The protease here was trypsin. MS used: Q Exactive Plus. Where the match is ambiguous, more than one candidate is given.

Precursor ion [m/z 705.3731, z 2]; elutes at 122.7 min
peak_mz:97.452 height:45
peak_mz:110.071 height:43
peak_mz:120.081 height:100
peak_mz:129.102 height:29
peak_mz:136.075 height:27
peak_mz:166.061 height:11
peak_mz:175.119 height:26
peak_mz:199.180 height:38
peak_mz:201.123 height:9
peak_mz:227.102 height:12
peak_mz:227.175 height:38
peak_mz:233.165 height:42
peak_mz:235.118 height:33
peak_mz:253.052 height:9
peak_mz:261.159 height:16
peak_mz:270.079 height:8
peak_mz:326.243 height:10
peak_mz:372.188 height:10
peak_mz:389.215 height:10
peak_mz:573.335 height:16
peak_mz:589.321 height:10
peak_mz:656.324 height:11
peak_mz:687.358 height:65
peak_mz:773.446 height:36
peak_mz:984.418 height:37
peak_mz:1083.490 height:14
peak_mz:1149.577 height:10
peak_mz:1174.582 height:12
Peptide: FLDNFSIAIQNK - fairly high, 85%
PTMs: none
Calculated mass: 1408.7351 Da
Intensity explained: 37%
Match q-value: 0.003
Organism: Plasmodium berghei
Precursor neutral mass: 1408.732 Da
Assignments: y3+ at 389.215; y5+ at 573.335; y7+ at 773.446; b2+ at 261.159; b10+ at 1149.577; y1-H2O+ at 129.102; y3-NH3+ at 372.188; a2+ at 233.165; imm(F) at 120.081